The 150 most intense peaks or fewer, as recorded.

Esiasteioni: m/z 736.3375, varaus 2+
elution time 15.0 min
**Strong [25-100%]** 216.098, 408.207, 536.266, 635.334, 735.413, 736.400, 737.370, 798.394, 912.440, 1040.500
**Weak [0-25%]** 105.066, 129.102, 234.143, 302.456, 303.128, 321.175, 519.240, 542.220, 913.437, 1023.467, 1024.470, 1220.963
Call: ESSQQNYVQSSSK
How sure: 0.99
Mods: none
Theoretical neutral mass: 1470.6587 Da
Error: +1.2 ppm
Bonds covered: 8 of 12
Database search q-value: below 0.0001
Labelled peaks: {"129.102": "y1-H2O", "216.098": "int(SQ)", "234.143": "y2", "303.128": "int(SSQ)", "321.175": "y3", "408.207": "y4", "519.240": "y5-NH3", "536.266": "y5", "542.220": "b5-H2O", "635.334": "y6", "798.394": "y7", "912.440": "y8", "913.437": "y8 isotope", "1023.467": "y9-NH3", "1024.470": "y9-NH3 isotope", "1040.500": "y9"}

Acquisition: Sampled organism(s): Nasonia vitripennis. The digestion used trypsin. MS/MS acquired on Q Exactive HF.